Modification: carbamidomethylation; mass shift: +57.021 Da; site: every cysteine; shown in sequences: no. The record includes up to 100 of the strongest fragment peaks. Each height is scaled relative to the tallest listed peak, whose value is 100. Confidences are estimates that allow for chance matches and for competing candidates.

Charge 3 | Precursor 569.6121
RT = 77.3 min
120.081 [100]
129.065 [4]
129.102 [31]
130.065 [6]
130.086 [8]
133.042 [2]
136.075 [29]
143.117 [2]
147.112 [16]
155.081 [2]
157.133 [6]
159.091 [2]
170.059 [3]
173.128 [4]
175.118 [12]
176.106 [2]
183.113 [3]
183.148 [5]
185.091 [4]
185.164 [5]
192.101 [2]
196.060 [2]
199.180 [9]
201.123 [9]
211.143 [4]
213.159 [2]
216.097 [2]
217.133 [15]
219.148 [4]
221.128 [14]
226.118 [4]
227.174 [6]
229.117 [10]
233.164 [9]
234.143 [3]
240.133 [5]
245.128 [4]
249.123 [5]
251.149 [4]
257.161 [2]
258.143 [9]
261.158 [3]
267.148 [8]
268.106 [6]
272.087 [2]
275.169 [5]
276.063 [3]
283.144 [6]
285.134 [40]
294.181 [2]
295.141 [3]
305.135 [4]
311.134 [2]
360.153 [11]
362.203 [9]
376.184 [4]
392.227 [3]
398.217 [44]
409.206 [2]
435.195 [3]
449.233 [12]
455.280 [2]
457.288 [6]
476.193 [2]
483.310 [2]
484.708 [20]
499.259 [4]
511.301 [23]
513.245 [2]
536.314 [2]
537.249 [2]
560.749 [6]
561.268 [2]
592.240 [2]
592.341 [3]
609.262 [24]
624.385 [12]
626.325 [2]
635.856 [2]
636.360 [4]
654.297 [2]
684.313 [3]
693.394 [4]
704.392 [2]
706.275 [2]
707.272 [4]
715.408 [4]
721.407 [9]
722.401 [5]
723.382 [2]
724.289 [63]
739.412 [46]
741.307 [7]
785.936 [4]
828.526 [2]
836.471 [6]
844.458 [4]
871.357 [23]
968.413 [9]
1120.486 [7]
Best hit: FHIILDPFDCSSQK
Match probability: 0.99
Competing matches: none
PTMs: only the fixed ones; Formula: C77H115N19O23S; Theoretical neutral mass: 1705.8134 Da; Mass error: +0.6 ppm; Matched intensity: 69%; Bond coverage: 12 of 13; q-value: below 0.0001; Organism: Nasonia vitripennis
What each peak is:
y1 147.112
y2 275.169
y3 362.203
y4 449.233
y5 609.262
y5^2+ 305.135
y6 724.289
y7 871.357
y8 968.413
y8^2+ 484.708
b2 285.134
b3 398.217
b4 511.301
b5 624.385
b6 739.412
b7 836.471
y1-H2O 129.102
y1-NH3 130.086
y2-H2O 257.161
y2-NH3 258.143
y5-NH3 592.240
y6-H2O 706.275
y8-NH3^2+ 476.193
b6-H2O 721.407
int(II-CO) 199.180
int(LD-CO) 201.123
int(SQ) 216.097
int(PF-CO) 217.133
int(II) 227.174
int(LD) 229.117
int(PF) 245.128
int(HI) 251.149
int(DC) 276.063
int(DPF) 360.153
F immonium 120.081
C(cam) immonium 133.042

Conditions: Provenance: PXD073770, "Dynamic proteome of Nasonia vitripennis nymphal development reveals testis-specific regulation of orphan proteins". Species sampled: Nasonia vitripennis. The sample was digested using trypsin. Spectra from Q Exactive HF.